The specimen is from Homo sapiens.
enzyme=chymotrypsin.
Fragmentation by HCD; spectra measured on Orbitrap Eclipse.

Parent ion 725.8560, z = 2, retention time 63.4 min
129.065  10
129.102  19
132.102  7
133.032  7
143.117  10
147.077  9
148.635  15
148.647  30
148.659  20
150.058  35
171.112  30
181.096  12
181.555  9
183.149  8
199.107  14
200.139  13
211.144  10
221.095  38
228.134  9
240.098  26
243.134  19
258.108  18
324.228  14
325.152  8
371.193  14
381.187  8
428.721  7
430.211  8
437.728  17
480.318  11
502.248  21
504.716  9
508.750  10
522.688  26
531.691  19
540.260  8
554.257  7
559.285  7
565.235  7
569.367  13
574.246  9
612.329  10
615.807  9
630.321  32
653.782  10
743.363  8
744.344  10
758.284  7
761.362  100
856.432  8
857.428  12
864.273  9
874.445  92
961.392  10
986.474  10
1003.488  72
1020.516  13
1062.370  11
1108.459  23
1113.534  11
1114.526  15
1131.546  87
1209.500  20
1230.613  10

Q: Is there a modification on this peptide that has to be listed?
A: No.

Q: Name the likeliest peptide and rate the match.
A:
1. KANTGSAMLEQVAM 99%

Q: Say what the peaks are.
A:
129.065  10 [?]
129.102  19 [?]
132.102  7 [?]
133.032  7 [?]
143.117  10 [internal VA-CO]
147.077  9 [?]
148.635  15 [?]
148.647  30 [?]
148.659  20 [?]
150.058  35 [y1+]
171.112  30 [internal VA]
181.096  12 [?]
181.555  9 [?]
183.149  8 [?]
199.107  14 [?]
200.139  13 [b2+]
211.144  10 [?]
221.095  38 [y2+]
228.134  9 [internal QV]
240.098  26 [internal EQ-H2O]
243.134  19 [internal LE]
258.108  18 [internal EQ]
324.228  14 [?]
325.152  8 [?]
371.193  14 [internal LEQ]
381.187  8 [b8++]
428.721  7 [b9-H2O++]
430.211  8 [y4-H2O+]
437.728  17 [b9++]
480.318  11 [?]
502.248  21 [b10++]
504.716  9 [?]
508.750  10 [?]
522.688  26 [?]
531.691  19 [?]
540.260  8 [?]
554.257  7 [?]
559.285  7 [b6+]
565.235  7 [?]
569.367  13 [?]
574.246  9 [?]
612.329  10 [?]
615.807  9 [b12++]
630.321  32 [b7+]
653.782  10 [?]
743.363  8 [?]
744.344  10 [?]
758.284  7 [?]
761.362  100 [b8+]
856.432  8 [b9-H2O+]
857.428  12 [?]
864.273  9 [?]
874.445  92 [b9+]
961.392  10 [?]
986.474  10 [?]
1003.488  72 [b10+]
1020.516  13 [?]
1062.370  11 [?]
1108.459  23 [?]
1113.534  11 [b11-H2O+]
1114.526  15 [b11-NH3+]
1131.546  87 [b11+]
1209.500  20 [?]
1230.613  10 [b12+]